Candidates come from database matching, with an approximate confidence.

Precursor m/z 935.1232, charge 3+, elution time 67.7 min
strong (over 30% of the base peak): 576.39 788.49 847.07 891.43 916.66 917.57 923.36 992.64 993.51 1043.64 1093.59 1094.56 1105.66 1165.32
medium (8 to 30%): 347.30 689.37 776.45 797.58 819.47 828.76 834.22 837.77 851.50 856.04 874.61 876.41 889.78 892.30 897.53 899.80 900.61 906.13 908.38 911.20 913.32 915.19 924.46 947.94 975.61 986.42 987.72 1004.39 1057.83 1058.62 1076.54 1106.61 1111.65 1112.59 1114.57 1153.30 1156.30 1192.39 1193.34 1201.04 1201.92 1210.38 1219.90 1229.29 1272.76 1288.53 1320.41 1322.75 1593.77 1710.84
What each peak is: [(1093.59, "y10"), (847.07, "b19-18^2"), (1094.56, "y10 M+1"), (891.43, "y8"), (992.64, "y9"), (576.39, "y5"), (1105.66, "b24-18^2"), (1165.32, "b25^2"), (993.51, "y9 M+1"), (1043.64, "y22^2"), (776.45, "y7"), (797.58, "b18-18^2"), (689.37, "y6"), (900.61, "y18^2"), (892.30, "y8 M+1"), (1229.29, "b26^2"), (1201.04, "y25-18^2"), (1710.84, "b19"), (1004.39, "b11"), (828.76, "y16^2"), (986.42, "b11-18"), (1210.38, "y25^2"), (1057.83, "b23^2"), (1288.53, "y27^2"), (856.04, "b19^2"), (347.30, "y3"), (819.47, "b8 or y16-18^2"), (897.53, "b20-18^2"), (1272.76, "b27^2"), (947.94, "b21-18^2"), (876.41, "b9"), (1114.57, "b24^2"), (1076.54, "y10-17")]
Putative IDs:
- DIGVDFATGGAGSSSSTTVTTDSITQSLK (almost certain)
Mods: none | Calculated mass: 2802.3407 Da | Intensity explained: 57% | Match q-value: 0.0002 | Precursor neutral mass: 2802.348 Da | Residues the ladder does not order: D1-I2, G3-V4, D5-A7, T8-G9, G10-A11, G12-S13, S14-V19, L28-K29

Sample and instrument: Conditions of this sample: run type: fraction series; organism: Methanosaeta and Candidatus Velamenicoccus archaeovorus (enrichment culture); material: cells; medium: methanogenic medium with limonene as carbon source; extract: 10 000 S pellet (10kS cells); fraction: gel slice 01. Enzymatic digestion was performed using trypsin. Instrument = LTQ Orbitrap Velos; fragmentation = CID. MS2 resolution: low (0.5 m/z tolerance).